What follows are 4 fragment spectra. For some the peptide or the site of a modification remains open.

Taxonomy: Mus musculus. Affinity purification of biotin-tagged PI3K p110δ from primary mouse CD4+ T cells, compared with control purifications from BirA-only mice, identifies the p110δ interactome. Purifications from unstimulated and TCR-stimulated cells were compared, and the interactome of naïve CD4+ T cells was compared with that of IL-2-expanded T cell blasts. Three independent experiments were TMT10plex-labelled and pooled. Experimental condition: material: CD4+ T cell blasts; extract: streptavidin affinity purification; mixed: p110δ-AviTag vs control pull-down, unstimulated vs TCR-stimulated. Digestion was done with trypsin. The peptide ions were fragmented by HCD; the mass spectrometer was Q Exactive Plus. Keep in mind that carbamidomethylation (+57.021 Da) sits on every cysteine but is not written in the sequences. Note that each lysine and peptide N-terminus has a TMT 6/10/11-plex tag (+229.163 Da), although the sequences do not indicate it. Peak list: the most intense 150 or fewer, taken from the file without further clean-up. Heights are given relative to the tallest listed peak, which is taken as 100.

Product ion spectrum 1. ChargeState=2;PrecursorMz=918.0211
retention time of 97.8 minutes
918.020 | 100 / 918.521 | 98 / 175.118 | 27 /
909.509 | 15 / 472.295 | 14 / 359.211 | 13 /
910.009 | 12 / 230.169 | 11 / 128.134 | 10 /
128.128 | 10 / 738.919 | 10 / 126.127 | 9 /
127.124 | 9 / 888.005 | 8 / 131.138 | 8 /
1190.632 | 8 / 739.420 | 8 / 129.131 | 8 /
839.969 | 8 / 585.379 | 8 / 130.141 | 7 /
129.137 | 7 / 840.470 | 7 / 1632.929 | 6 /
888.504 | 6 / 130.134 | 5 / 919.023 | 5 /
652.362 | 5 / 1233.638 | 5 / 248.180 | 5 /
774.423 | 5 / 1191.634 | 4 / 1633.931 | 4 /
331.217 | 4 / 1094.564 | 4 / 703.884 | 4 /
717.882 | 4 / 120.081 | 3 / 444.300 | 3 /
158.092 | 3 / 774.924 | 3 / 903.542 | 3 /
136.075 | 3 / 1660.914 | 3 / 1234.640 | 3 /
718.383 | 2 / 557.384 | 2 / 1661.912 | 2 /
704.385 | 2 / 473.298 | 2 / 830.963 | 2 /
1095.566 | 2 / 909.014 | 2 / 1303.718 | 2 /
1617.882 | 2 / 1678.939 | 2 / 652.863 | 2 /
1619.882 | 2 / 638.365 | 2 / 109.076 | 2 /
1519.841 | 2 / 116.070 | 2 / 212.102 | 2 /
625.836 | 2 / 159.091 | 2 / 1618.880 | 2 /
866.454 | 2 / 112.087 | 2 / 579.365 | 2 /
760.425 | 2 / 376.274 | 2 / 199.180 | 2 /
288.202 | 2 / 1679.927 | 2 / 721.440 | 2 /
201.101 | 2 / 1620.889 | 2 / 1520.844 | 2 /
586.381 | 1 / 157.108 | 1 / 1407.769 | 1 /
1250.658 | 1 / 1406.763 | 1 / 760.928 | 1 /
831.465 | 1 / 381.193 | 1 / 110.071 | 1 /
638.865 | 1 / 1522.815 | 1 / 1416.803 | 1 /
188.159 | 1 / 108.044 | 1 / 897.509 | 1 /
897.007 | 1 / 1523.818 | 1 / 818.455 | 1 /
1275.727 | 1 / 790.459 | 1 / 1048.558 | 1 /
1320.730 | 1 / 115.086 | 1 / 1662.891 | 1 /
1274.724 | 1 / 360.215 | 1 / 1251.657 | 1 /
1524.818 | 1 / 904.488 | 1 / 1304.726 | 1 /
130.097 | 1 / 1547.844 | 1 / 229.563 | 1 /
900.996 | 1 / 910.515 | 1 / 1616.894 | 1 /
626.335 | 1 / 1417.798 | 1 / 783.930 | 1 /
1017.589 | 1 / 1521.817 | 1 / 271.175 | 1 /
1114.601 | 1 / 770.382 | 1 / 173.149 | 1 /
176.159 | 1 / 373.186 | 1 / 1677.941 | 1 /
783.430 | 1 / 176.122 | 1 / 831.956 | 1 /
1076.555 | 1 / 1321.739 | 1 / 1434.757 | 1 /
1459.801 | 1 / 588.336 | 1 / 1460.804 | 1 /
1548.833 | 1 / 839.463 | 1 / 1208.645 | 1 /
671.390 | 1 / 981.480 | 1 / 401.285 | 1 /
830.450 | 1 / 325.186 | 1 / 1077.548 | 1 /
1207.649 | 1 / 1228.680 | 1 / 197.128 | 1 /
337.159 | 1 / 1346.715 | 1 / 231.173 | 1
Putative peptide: not identified

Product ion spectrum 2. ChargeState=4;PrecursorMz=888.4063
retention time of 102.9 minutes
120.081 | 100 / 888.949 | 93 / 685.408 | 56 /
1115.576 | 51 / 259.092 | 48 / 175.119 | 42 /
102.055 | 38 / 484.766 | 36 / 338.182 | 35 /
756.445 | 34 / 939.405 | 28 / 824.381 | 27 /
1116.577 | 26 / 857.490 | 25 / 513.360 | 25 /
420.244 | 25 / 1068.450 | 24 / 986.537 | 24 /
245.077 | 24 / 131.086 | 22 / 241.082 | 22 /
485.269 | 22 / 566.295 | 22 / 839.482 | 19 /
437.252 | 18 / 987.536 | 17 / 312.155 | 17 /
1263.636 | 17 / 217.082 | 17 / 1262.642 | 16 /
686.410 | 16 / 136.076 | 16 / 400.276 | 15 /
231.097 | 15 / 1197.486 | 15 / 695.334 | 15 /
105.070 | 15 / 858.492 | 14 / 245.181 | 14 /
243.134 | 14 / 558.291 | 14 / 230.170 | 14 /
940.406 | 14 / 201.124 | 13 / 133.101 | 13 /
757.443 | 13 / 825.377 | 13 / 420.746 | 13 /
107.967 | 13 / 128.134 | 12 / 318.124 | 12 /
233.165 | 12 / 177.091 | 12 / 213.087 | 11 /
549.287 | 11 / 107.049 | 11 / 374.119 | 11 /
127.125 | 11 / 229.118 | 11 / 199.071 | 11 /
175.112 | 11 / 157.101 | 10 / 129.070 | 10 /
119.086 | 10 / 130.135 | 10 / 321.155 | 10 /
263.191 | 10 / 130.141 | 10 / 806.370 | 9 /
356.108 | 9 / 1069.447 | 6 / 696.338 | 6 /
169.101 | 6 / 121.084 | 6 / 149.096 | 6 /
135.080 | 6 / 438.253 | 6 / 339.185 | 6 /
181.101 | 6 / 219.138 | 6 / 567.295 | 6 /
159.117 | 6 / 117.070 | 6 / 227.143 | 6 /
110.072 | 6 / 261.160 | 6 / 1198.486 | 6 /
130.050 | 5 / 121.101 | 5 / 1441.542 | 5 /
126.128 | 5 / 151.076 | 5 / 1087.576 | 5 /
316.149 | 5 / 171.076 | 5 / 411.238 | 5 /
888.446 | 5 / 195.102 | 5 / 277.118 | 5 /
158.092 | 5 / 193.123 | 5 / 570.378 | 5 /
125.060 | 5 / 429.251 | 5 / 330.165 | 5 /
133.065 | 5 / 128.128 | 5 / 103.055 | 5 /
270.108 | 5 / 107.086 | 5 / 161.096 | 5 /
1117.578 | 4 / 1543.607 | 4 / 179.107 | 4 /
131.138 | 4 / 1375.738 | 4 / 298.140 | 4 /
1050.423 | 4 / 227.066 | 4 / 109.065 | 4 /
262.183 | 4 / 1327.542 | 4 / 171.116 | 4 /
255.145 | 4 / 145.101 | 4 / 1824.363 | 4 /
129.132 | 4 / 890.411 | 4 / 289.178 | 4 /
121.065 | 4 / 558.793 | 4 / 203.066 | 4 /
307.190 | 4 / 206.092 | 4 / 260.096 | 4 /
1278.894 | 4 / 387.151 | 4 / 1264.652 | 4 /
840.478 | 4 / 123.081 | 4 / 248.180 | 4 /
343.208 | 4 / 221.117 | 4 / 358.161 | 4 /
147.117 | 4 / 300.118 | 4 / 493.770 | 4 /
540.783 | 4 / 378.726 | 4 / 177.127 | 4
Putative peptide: GLLGDATEEFIESLDSTTDEEEDEEEVYR picked at isotope +1 (high)
Modifications: only the fixed ones
Elemental formula: C147[13C]4H230N33[15N]O64
Cleavages seen: 20 of 28
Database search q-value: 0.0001
Ion assignments:
175.119: y1
338.182: y2
437.252: y3
566.295: y4
695.334: y5
824.381: y6
939.405: y7
1068.450: y8
1197.486: y9
1441.542: y11
400.276: b2
513.360: b3
570.378: b4
685.408: b5
756.445: b6
857.490: b7
986.537: b8
1115.576: b9
1262.642: b10
1375.738: b11
158.092: y1-NH3
321.155: y2-NH3
806.370: y6-H2O
1050.423: y8-H2O
839.482: b7-H2O
1087.576: a9
199.071: int ES-H2O
201.124: int SL
203.066: int DS
213.087: int TE-H2O
217.082: int ES
227.066: int DE-H2O
229.118: int LD
231.097: int TE
233.165: int FI-CO
241.082: int EE-H2O
243.134: int IE
245.077: int DE
259.092: int EE
261.160: int FI
277.118: int EF
298.140: int SLD-H2O
312.155: int IES-H2O
316.149: int SLD
330.165: int IES
356.108: int DEE-H2O
358.161: int EEV
374.119: int DEE
102.055: imm(E)
120.081: imm(F)
136.076: imm(Y)
230.170: whole tag
126.128: tag reporter
127.125: tag reporter
128.128: tag reporter
128.134: tag reporter
129.132: tag reporter
130.135: tag reporter
130.141: tag reporter
131.138: tag reporter
121.084: imm(F) isotope
260.096: int EE isotope
339.185: y2 isotope
438.253: y3 isotope
567.295: y4 isotope
686.410: b5 isotope
696.338: y5 isotope
757.443: b6 isotope
825.377: y6 isotope
840.478: b7-H2O isotope
858.492: b7 isotope
940.406: y7 isotope
987.536: b8 isotope
1069.447: y8 isotope
1116.577: b9 isotope
1117.578: b9 2nd isotope
1198.486: y9 isotope
1263.636: b10 isotope

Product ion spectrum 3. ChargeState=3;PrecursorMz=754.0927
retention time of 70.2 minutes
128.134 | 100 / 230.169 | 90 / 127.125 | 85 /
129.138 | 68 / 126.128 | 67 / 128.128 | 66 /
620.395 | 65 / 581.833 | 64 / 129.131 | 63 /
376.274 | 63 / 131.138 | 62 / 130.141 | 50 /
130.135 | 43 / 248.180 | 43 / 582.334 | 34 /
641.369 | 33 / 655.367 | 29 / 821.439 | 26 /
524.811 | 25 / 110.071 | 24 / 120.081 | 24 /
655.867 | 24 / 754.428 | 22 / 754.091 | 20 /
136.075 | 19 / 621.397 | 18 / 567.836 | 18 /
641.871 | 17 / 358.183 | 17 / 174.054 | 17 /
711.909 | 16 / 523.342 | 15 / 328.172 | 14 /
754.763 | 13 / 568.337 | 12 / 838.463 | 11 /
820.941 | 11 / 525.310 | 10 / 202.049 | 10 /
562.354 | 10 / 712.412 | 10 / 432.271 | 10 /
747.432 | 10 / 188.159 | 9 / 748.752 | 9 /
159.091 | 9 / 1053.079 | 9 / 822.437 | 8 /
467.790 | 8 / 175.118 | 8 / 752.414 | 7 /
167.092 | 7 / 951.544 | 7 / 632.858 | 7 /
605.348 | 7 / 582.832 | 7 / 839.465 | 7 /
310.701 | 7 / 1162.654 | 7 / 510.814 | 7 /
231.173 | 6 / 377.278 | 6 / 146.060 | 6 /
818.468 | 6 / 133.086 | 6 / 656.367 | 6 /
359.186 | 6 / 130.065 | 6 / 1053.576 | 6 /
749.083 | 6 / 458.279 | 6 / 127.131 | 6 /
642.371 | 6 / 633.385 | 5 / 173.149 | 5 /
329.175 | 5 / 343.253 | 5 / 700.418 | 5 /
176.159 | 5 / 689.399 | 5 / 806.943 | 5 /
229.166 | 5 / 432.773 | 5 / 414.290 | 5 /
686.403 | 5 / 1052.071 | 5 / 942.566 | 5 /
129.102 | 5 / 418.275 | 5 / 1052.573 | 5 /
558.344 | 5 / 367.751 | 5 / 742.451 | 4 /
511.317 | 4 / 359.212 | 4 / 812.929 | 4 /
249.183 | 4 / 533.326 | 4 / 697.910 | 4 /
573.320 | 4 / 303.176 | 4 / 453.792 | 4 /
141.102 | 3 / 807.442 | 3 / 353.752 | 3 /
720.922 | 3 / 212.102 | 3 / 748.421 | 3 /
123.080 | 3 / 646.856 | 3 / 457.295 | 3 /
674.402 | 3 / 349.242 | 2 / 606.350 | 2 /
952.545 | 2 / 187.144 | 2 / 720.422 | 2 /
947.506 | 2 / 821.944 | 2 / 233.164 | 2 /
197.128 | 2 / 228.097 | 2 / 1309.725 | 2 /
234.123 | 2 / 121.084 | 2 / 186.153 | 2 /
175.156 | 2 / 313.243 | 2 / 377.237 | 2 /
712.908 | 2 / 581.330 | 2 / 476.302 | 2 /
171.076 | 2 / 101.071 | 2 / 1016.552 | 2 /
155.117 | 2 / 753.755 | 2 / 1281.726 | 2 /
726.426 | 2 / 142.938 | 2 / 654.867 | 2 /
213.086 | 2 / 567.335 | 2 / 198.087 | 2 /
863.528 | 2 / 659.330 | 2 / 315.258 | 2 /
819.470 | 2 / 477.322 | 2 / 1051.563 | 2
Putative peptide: FKEANNFLW(diox)PFK (fairly high)
Modifications: dioxidation on W9
Elemental formula: C101[13C]12H165N20[15N]3O25
Cleavages seen: 11 of 11
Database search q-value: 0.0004
Ion assignments:
376.274: y1
523.342: y2
620.395: y3
310.701: y3++
838.463: y4
951.544: y5
377.237: b1
367.751: b2++
863.528: b3
432.271: b3++
467.790: b4++
524.811: b5++
1162.654: b6
581.833: b6++
1309.725: b7
655.367: b7++
711.909: b8++
820.941: b9++
821.439: y4-NH3
573.320: b6-NH3++
646.856: b7-NH3++
349.242: a1
1281.726: a7
748.421: p-NH3+++
754.091: p+++
558.344: int KEA
120.081: imm(F)
159.091: imm(W)
230.169: whole tag
126.128: tag reporter
127.125: tag reporter
127.131: tag reporter
128.128: tag reporter
128.134: tag reporter
129.131: tag reporter
129.138: tag reporter
130.135: tag reporter
130.141: tag reporter
131.138: tag reporter
121.084: imm(F) isotope
231.173: whole tag isotope
377.278: y1 isotope
432.773: b3++ isotope
525.310: b5++ isotope
582.334: b6++ isotope
582.832: b6++ 2nd isotope
621.397: y3 isotope
655.867: b7++ isotope
656.367: b7++ 2nd isotope
712.412: b8++ isotope
712.908: b8++ 2nd isotope
754.428: p+++ isotope
754.763: p+++ 2nd isotope
822.437: y4-NH3 isotope
839.465: y4 isotope
952.545: y5 isotope

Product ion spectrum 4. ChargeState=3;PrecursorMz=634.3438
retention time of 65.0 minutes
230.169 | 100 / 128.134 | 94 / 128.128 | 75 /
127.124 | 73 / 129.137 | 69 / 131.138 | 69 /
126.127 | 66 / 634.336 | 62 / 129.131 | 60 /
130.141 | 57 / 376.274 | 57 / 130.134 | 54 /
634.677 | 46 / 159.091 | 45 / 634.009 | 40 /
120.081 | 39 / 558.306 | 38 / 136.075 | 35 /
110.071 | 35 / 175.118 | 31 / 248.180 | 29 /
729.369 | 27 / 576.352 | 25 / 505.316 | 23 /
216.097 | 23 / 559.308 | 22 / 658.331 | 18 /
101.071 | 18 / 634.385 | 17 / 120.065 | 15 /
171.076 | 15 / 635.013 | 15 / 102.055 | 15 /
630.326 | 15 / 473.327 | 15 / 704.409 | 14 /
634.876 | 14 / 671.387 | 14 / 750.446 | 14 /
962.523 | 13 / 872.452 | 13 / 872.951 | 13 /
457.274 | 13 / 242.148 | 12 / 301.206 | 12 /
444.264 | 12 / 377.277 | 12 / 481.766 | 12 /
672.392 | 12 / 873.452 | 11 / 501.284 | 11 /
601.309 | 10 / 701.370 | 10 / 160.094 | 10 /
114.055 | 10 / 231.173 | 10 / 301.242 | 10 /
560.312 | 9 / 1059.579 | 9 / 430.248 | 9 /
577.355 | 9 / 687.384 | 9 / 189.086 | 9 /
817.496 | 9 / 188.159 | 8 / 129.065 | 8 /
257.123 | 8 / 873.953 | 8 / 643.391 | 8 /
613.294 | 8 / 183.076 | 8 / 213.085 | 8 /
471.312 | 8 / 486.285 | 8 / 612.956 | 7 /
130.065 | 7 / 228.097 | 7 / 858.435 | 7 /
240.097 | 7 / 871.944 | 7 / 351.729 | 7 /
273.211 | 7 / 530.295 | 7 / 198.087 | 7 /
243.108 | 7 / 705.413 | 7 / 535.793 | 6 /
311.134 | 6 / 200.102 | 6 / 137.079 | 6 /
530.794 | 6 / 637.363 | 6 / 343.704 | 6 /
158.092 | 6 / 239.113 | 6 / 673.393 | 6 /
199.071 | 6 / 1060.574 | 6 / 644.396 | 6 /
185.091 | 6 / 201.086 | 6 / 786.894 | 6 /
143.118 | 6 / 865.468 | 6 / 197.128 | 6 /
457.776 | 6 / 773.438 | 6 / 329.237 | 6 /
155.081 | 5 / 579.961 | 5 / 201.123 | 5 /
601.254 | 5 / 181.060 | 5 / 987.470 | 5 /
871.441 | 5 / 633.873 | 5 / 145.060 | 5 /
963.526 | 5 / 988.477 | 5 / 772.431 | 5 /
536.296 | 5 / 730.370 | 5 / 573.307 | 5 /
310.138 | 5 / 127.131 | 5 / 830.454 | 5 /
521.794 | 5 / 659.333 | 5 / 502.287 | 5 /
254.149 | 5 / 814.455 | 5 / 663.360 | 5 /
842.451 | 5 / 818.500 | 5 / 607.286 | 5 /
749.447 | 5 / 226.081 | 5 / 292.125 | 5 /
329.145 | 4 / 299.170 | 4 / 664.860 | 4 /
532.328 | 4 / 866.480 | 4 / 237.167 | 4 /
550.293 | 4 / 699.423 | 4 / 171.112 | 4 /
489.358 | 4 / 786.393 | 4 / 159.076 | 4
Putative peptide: AANN(deam)GALPPDLSYIVR (high)
Modifications: deamidation on N4
Elemental formula: C82[13C]4H138N21[15N]O26
Cleavages seen: 11 of 15
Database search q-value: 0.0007
Ion assignments:
175.118: y1
637.363: y5
750.446: y6
865.468: y7
962.523: y8
481.766: y8++
1059.579: y9
530.295: y9++
301.206: b1
486.285: b3
601.309: b4
658.331: b5
729.369: b6
842.451: b7
158.092: y1-NH3
273.211: a1
701.370: a6
814.455: a7
136.075: imm(Y)
230.169: whole tag
126.127: tag reporter
127.124: tag reporter
127.131: tag reporter
128.128: tag reporter
128.134: tag reporter
129.131: tag reporter
129.137: tag reporter
130.134: tag reporter
130.141: tag reporter
131.138: tag reporter
137.079: imm(Y) isotope
231.173: whole tag isotope
530.794: y9++ isotope
659.333: b5 isotope
730.370: b6 isotope
963.526: y8 isotope
1060.574: y9 isotope